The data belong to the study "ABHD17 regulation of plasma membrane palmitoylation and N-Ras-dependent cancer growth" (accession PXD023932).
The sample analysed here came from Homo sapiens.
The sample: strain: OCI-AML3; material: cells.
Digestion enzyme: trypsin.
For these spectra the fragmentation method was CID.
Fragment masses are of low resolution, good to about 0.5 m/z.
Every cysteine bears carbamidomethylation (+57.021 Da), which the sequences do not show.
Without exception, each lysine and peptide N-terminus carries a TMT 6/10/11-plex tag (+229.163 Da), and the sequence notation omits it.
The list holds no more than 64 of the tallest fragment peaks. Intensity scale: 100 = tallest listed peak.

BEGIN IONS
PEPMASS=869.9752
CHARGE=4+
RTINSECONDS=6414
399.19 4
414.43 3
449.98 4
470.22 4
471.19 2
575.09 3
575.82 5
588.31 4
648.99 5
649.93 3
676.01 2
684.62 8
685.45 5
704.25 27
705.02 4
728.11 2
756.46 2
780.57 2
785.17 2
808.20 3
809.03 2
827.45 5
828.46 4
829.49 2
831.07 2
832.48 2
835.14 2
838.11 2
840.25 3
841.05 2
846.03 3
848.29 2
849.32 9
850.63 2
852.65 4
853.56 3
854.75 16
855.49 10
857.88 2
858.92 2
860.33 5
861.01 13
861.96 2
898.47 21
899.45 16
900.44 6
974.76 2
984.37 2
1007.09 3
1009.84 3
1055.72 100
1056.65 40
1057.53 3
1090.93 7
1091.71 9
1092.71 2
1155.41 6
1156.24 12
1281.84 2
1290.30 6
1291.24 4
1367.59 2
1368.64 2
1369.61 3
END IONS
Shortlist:
1) ESAAPAAAPTAEAPPPSVVTRPEPQ[Deamidated]ALPSPAIR (55%)
2) ESAAPAAAPTAEAPPPSVVTRPEPQALPSPAIR via the M+1 peak (5%)
A deamidated peptide is hard to tell from a heavier isotope of the unmodified one.
Precursor neutral mass: 3475.872 Da
Peak annotations under the best match:
y19^2: 1007.09
y20^2: 1055.72
y20^3: 704.25
y25^2: 1290.30
b4: 588.31
b6: 756.46
b7: 827.45
b8: 898.47
b13^2: 684.62